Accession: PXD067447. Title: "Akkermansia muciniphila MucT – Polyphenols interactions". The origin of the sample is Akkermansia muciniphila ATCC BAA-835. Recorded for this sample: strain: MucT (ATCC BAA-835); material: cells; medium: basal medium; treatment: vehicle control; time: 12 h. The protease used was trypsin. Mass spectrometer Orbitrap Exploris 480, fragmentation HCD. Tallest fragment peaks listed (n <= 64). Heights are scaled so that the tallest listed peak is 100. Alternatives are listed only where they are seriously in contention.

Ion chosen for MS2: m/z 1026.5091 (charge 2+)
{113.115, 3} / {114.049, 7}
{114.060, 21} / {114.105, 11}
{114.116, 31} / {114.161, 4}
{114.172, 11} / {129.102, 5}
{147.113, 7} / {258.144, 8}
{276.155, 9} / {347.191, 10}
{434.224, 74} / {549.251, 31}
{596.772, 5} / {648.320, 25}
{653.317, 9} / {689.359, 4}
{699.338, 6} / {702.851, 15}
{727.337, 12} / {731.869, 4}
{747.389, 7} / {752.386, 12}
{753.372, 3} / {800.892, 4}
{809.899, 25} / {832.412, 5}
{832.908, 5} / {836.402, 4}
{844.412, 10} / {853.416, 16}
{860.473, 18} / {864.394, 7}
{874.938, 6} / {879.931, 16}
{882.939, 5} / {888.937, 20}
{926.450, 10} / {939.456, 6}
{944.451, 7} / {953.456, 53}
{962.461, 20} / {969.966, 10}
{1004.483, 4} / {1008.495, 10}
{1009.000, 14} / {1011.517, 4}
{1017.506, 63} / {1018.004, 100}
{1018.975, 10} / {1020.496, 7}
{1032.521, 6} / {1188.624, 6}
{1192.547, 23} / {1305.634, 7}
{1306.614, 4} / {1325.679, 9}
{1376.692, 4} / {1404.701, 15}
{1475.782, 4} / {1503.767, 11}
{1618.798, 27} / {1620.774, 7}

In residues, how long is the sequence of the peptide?
The peptide is 20 residues long.

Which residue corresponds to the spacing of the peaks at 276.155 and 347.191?
The separation is 71.036, consistent with alanine (A) at residue mass 71.037.

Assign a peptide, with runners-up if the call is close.
ISSTGSGHHRGDLVVDSAEK
Confidence: 99%

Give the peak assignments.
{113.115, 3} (n/a) / {114.049, 7} (n/a)
{114.060, 21} (n/a) / {114.105, 11} (n/a)
{114.116, 31} (n/a) / {114.161, 4} (n/a)
{114.172, 11} (n/a) / {129.102, 5} (y_1-18)
{147.113, 7} (y_1) / {258.144, 8} (y_2-18)
{276.155, 9} (y_2) / {347.191, 10} (y_3)
{434.224, 74} (y_4) / {549.251, 31} (y_5)
{596.772, 5} (b_12^2+) / {648.320, 25} (y_6)
{653.317, 9} (b_13^2+) / {689.359, 4} (n/a)
{699.338, 6} (a_8) / {702.851, 15} (b_14^2+)
{727.337, 12} (b_8) / {731.869, 4} (y_13^2+)
{747.389, 7} (y_7) / {752.386, 12} (b_15^2+)
{753.372, 3} (n/a) / {800.892, 4} (b_16-18^2+)
{809.899, 25} (b_16^2+) / {832.412, 5} (y_16^2+)
{832.908, 5} (y_16^2+ M+1) / {836.402, 4} (a_9)
{844.412, 10} (b_17-18^2+) / {853.416, 16} (b_17^2+)
{860.473, 18} (y_8) / {864.394, 7} (b_9)
{874.938, 6} (n/a) / {879.931, 16} (b_18-18^2+)
{882.939, 5} (y_17^2+) / {888.937, 20} (b_18^2+)
{926.450, 10} (y_18^2+) / {939.456, 6} (n/a)
{944.451, 7} (b_19-18^2+) / {953.456, 53} (b_19^2+)
{962.461, 20} (n/a) / {969.966, 10} (y_19^2+)
{1004.483, 4} (n/a) / {1008.495, 10} (n/a)
{1009.000, 14} (n/a) / {1011.517, 4} (n/a)
{1017.506, 63} (precursor-18^2+) / {1018.004, 100} (precursor-17^2+)
{1018.975, 10} (n/a) / {1020.496, 7} (b_10)
{1032.521, 6} (y_10) / {1188.624, 6} (y_11)
{1192.547, 23} (b_12) / {1305.634, 7} (b_13)
{1306.614, 4} (n/a) / {1325.679, 9} (y_12)
{1376.692, 4} (n/a) / {1404.701, 15} (b_14)
{1475.782, 4} (n/a) / {1503.767, 11} (b_15)
{1618.798, 27} (b_16) / {1620.774, 7} (n/a)

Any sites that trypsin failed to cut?
The count is 1, after R10.